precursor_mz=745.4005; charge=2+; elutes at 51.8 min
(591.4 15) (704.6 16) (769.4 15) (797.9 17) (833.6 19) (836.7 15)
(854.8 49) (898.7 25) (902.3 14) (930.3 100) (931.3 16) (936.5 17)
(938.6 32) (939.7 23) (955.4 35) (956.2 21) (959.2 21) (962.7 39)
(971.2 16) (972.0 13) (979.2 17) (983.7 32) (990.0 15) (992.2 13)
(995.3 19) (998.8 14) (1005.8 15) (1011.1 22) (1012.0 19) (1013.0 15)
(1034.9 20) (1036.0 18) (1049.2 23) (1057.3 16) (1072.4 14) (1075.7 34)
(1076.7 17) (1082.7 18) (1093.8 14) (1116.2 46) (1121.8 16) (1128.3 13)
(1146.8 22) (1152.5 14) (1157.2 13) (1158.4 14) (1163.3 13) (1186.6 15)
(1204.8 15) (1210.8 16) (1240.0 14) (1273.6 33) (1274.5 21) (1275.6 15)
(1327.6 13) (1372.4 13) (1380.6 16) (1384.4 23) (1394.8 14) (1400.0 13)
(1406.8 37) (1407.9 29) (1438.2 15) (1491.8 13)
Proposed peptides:
1. AGNTALEEIIM(+15.99)AIK (prob. 90%)
Molecular formula: C64H112N16O22S
Calculated mass: 1488.7858 Da
Share of listed intensity explained: 13%
Cleavages seen: 6 of 13
Source protein: 2-isopropylmalate synthase (leuA, Q9ZEY8)
Position in protein: 236-249
Order not shown by the fragments: A1-T4, I10-K14
Peak assignments: 591.4 y5; 704.6 y6; 769.4 b8-NH3; 833.6 y7; 962.7 y8; 1075.7 y9; 1076.7 y9 M+1; 1146.8 y10

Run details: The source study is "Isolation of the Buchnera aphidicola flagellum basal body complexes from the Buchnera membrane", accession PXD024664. Species: Buchnera aphidicola str. APS (Acyrthosiphon pisum). Tests a procedure to isolate flagellum basal body complexes from the membrane of the aphid endosymbiont Buchnera aphidicola. Samples were taken at five successive purification steps (lysate, pH 10, first spin, third spin, final pellet) and analysed by proteomics to follow the enrichment of flagellum-related proteins. Recorded for this sample: strain: APS (symbiont of Acyrthosiphon pisum); material: Buchnera cells isolated from pea aphids; host: Acyrthosiphon pisum line LSR1, 4th instar. Protein cleavage by trypsin. Acquisition instrument: Orbitrap Fusion. Expect fragment mass errors of up to 0.5 m/z.